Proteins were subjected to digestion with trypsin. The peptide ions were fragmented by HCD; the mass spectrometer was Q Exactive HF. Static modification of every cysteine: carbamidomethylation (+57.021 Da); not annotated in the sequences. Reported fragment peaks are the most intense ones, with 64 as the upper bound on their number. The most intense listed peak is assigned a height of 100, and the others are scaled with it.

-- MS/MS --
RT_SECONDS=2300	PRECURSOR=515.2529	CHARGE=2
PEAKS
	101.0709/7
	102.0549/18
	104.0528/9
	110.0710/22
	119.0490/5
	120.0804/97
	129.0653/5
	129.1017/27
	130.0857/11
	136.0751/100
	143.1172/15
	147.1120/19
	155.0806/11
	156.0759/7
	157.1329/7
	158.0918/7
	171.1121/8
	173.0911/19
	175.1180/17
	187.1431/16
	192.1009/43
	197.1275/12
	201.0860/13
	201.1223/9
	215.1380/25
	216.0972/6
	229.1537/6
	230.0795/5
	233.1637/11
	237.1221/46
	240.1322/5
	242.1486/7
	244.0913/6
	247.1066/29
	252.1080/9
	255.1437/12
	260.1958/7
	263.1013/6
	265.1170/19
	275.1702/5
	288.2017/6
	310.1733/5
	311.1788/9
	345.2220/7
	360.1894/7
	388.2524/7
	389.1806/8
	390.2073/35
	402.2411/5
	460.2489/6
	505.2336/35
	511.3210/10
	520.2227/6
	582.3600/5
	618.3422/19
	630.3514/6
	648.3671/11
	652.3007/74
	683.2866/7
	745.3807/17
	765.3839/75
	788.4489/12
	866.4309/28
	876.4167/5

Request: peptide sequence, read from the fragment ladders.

The precursor appears at m/z 515.2529 with charge 2+; its neutral mass is 1028.491 Da.

In the y series, reading runs from the C-terminus and begins at water plus a proton (19.018):
y1 175.1180: +156.1002 = R
y3 390.2073: +215.0893 = maybe N + T, or Q + S; order not shown
y4 505.2336: +115.0263 = D
y5 652.3007: +147.0671 = F
y6 765.3839: +113.0832 = L/I
y7 866.4309: +101.0470 = T
Subtracting the last y ion from MH+: 163.07 = Y

Together the steps give YTLFD{215.0893}R, with each open stretch written as its mass. Read L as L or I.

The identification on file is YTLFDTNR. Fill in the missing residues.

215.0893 Da is TN, whose residues add up to 215.091.
The whole peptide comes to 1028.493 Da, against 1028.491 measured.

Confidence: near certain, 99%
Identified fragments:
- imm F, 120.08
- imm Y, 136.08
- y1-NH3+, 158.09
- y1+, 175.12
- int. TL-CO, 187.14
- int. TL-H2O, 197.13
- int. TL, 215.14
- int. TN, 216.10
- a2+, 237.12
- b2-H2O+, 247.11
- int. FD, 263.10
- b2+, 265.12
- b3-H2O+, 360.19
- y3+, 390.21
- y4+, 505.23
- y5+, 652.30
- y6+, 765.38
- y7+, 866.43